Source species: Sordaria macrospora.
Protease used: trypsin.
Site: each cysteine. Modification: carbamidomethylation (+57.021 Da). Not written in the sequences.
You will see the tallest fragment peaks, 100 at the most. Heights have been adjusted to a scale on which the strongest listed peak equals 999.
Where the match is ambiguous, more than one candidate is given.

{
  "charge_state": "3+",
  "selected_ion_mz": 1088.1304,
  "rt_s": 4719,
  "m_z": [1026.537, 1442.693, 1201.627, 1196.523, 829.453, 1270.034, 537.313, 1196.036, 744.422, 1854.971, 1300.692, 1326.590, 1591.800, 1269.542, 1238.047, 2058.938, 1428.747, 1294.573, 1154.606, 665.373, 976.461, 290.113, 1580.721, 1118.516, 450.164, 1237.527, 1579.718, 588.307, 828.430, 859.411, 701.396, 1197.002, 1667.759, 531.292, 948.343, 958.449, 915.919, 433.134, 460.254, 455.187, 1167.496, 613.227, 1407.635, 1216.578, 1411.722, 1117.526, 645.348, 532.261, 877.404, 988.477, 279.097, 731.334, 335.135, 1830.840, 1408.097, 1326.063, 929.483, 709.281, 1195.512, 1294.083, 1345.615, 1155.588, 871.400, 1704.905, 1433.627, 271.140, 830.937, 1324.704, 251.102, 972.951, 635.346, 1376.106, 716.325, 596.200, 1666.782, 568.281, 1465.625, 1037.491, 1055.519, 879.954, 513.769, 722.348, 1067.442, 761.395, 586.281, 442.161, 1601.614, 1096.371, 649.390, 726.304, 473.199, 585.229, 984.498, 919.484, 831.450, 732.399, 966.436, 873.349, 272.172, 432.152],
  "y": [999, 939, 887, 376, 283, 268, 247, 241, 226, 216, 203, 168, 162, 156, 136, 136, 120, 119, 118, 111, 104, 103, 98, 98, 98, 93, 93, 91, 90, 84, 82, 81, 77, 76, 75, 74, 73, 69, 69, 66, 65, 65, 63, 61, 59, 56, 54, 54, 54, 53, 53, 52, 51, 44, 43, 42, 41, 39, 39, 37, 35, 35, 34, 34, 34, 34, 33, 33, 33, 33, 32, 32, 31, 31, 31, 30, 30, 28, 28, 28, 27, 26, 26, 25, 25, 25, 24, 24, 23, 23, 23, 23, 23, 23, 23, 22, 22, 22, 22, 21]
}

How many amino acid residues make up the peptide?
Peptide length = 27 residues.

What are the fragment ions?
ion	m/z
y4+	532.261
y5+ +L	645.348
y6+ +V	744.422
y8+ +ED	988.477
y9+ +E	1117.526
y10+ +V	1216.578
y11+ +E	1345.615
y12+ +P	1442.693
y14+ +SH	1666.782
y16++ +DY	972.951
y20++	1195.512
b3+ +GNY	335.135
b4+ +D	450.164
b5+ +Y	613.227
b6+ +L	726.304
b7+ +M(ox)	873.349
b4-H2O+	432.152
b4-NH3+	433.134
b5-NH3+	596.200
b6-NH3+	709.281
a5+	585.229
int(YDY)	442.161

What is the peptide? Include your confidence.
GNYDYLM(ox)GCDLDYSHPEVEEDVLNWGR
Assignment confidence: 0.98
Apparently also in the isolation window: AGGTADLYQVPETLSDEVLAK, charge 2, m/z 1089.05; its peaks: b6+ 473.199, b7+ 586.281, b9+ 877.404, y11+ 1201.627, y15+ 1704.905